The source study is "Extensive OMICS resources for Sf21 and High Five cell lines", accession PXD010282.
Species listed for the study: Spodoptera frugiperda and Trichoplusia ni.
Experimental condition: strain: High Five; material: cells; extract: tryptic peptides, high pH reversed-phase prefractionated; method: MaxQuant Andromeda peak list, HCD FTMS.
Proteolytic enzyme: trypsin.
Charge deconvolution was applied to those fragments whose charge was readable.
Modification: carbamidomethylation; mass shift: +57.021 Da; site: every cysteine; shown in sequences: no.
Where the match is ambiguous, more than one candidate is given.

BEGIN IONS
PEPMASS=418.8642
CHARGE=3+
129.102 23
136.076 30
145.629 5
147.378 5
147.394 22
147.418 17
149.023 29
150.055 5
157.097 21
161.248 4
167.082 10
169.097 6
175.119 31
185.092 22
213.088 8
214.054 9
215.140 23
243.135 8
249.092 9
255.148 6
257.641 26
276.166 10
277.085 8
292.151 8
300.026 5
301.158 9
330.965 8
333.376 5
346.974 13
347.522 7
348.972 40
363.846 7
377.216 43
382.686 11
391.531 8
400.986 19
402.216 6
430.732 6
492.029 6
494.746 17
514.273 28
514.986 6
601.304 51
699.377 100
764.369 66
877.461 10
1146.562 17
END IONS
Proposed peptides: {"TM[Oxidation]ELYSHTTR": 0.99}
Calculated mass: 1253.5710 Da
Explained intensity: 49%
Backbone bonds with an ion: 8 of 9
Neutral mass: 1253.571 Da
Order not shown by the fragments: T1-M2
Ion assignments:
  764.369 y6+
  601.304 y5+
  377.216 y3+
  175.119 y1+
  136.076 Y immonium
  514.273 y4+
  257.641 y4++
  215.140 internal EL-CO
  185.092 b2-CH4SO+
  494.746 y8-H2O++
  382.686 y6++
  877.461 y7+
  276.166 y2+
  249.092 b2+
  301.158 y5++
  277.085 internal M[Oxidation]E
  243.135 internal EL
  292.151 y5-H2O++